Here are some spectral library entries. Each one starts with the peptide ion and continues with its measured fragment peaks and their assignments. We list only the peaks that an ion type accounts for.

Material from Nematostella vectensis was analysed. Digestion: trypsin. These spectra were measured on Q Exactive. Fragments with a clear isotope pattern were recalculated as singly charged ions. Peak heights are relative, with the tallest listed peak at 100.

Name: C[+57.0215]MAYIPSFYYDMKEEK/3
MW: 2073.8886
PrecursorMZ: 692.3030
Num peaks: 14
147.1127 7 y1
264.0834 19 a2
276.1546 7 y2
292.0783 14 b2
363.1147 32 b3
526.1768 9 b4
639.2629 6 b5
664.3301 12 y5
779.3583 12 y6
942.4264 20 y7
1105.4858 15 y8
1339.5927 8 y10
1436.6368 100 y11
1549.7195 8 y12
P(correct): 99%

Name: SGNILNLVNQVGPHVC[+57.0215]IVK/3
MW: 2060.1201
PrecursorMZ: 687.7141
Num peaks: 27
145.0609 17 b2
147.1128 15 y1
200.1393 33 internal-NI-CO
228.1344 50 internal-NI
243.1088 13 internal-NQ
246.1812 13 y2
259.1039 89 b3
327.2028 18 internal-NLV
341.2183 29 internal-NIL
342.1771 16 internal-VNQ
344.1928 33 a4
372.1875 36 b4
455.2579 9 internal-NILN
468.2444 9 b5-NH3
519.2963 21 y4
618.3663 9 y5
731.9158 13 y13^2+
852.4781 25 y7
909.4969 100 y8
1008.5638 48 y9
1119.6075 20 y10-NH3
1136.6208 12 y10
1250.6672 93 y11
1332.7174 11 y12-NH3
1349.7367 56 y12
1576.8613 36 y14
1689.9458 39 y15
P(correct): 99%